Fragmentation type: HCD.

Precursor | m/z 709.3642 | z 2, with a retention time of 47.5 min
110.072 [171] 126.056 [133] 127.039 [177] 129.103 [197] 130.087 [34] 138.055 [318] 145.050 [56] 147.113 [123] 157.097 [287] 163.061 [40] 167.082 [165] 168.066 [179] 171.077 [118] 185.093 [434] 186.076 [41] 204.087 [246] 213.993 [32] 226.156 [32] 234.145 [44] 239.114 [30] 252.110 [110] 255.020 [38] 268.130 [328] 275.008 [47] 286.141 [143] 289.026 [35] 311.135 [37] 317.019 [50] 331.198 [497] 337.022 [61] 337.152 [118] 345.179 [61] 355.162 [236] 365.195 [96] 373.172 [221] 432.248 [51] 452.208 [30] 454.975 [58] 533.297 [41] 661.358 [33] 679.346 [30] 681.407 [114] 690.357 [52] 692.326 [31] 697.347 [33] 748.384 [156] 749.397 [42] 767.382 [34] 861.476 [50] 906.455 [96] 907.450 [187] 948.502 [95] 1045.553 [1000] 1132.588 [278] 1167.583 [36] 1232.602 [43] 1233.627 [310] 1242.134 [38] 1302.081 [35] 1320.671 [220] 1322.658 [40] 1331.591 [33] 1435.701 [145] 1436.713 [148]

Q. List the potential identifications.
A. PSTSPSLSQTTPSK
Estimated probability: 0.99

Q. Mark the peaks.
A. 1045.553 [y10]; 331.198 [y3]; 185.093 [b2]; 268.130 [b3-H2O]; 1233.627 [y12]; 157.097 [a2]; 1132.588 [y11]; 355.162 [b4-H2O]; 373.172 [b4]; 1320.671 [y13]; 129.103 [y1-H2O]; 167.082 [b2-H2O]; 748.384 [y7]; 286.141 [b3]; 147.113 [y1]; 948.502 [y9]; 345.179 [a4]; 432.248 [y4]; 861.476 [y8]; 234.145 [y2]; 533.297 [y5]; 130.087 [y1-NH3]; 661.358 [y6]

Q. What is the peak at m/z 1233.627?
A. At m/z 1233.627 the ion is y12, which denotes the last 12 residues (TSPSLSQTTPSK), charge 1+.

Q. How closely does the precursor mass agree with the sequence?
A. That is an error of +3.0 ppm, since the calculated m/z is 709.3621.